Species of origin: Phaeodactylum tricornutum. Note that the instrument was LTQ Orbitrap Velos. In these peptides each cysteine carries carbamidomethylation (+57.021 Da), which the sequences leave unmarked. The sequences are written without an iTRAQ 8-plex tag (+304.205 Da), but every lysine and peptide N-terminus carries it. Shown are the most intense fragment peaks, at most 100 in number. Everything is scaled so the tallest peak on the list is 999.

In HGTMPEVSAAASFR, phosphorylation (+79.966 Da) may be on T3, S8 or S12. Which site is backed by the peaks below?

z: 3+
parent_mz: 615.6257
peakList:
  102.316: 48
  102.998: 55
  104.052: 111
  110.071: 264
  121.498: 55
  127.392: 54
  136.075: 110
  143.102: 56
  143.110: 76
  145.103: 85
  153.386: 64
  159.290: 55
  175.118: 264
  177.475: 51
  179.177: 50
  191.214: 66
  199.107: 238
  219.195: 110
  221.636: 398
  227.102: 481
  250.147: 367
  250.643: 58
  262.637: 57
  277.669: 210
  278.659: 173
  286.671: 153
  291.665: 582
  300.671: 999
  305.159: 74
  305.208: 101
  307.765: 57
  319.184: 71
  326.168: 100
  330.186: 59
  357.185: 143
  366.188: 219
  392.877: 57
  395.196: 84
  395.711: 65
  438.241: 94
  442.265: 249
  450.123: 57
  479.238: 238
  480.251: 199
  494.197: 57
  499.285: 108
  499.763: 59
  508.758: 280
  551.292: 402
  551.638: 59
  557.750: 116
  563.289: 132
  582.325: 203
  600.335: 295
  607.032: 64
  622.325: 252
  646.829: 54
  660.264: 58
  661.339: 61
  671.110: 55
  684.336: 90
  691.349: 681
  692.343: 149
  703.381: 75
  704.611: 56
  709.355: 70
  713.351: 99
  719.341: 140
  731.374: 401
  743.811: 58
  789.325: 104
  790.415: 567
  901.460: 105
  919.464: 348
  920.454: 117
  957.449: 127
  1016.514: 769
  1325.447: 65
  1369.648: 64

Result: site S8, HGTMPEVS[Phospho]AAASFR. S8 accounts for y4 at 480.251, y5 at 551.292 and y6 at 622.325, which S12 cannot do. The site that agrees with b3(2+) at 300.671, b3 at 600.335 and b4 at 731.374 is S8 and not T3.

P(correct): 0.99
Peak labels:
| m/z | ion |
|---|---|
| 300.671 | b3(2+) |
| 1016.514 | y10-H3PO4 |
| 691.349 | y7-H3PO4 |
| 291.665 | b3-H2O(2+) |
| 790.415 | y8-H3PO4 |
| 227.102 | int PE |
| 551.292 | y5 |
| 731.374 | b4 |
| 221.636 | b1(2+) |
| 250.147 | b2(2+) |
| 919.464 | y9-H3PO4 |
| 600.335 | b3 |
| 508.758 | y10-H3PO4(2+) |
| 175.118 | y1 |
| 110.071 | imm(H) |
| 622.325 | y6 |
| 442.265 | b1 |
| 479.238 | b6(2+) |
| 199.107 | int PE-CO |
| 366.188 | b4(2+) |
| 582.325 | b3-H2O |
| 480.251 | y4 |
| 692.343 | y7-H3PO4 isotope |
| 357.185 | b4-H2O(2+) |
| 563.289 | b8-H3PO4(2+) |
| 957.449 | b6 |
| 920.454 | y9-H3PO4 isotope |
| 557.750 | y10(2+) |
| 104.052 | imm(M) |
| 499.285 | b2 |
| 789.325 | y7 |
| 305.208 | cleaved tag |
| 326.168 | int PEV |
| 713.351 | b4-H2O |
| 703.381 | a4 |
| 305.159 | y2-NH3 |
| 395.711 | y8-H3PO4(2+) |